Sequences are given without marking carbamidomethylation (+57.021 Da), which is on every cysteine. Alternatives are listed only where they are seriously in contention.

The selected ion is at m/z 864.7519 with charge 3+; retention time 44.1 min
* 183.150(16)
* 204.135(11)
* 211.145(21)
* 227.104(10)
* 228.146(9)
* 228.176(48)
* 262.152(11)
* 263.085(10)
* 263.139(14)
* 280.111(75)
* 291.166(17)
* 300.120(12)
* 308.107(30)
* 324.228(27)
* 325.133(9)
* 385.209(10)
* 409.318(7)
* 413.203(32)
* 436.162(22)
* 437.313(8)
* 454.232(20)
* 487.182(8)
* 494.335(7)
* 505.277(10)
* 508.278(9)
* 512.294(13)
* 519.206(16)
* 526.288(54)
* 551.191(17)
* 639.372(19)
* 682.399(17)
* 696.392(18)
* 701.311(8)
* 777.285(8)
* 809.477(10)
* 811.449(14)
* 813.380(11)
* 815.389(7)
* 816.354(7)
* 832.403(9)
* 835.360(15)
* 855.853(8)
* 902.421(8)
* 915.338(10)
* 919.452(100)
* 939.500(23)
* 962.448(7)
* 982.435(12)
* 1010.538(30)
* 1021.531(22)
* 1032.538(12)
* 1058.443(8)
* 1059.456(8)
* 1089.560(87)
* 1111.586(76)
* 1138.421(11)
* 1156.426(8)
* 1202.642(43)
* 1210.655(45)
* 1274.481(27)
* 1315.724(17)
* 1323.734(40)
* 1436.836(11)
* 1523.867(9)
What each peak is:
262.152	y(2)
280.111	a(2)
308.107	b(2)
436.162	b(3)
512.294	y(4)
519.206	int. PEYE
551.191	b(4)
682.399	y(6)
777.285	b(6)
811.449	y(7)
939.500	y(8)
1010.538	y(9)
1021.531	y(18)²⁺
1111.586	y(10)
1138.421	b(9)-H2O
1156.426	b(9)
1210.655	y(11)
1323.734	y(12)
1436.836	y(13)
1523.867	y(14)
Candidate: CFQDPEYESILVTAQEGLHISR (99%)
Chemical formula: C113H174N30O38S
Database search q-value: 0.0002
Organism: Equus caballus
Residues whose order the peaks leave open: C1-F2, P5-E6, Y7-E8, G17-L18, H19-I20, S21-R22

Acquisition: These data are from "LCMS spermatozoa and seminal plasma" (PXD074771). Origin (species): Equus caballus. Experimental condition: material: seminal plasma. Digestion of the proteins employed trypsin. Recorded with HCD fragmentation (instrument: Q Exactive HF).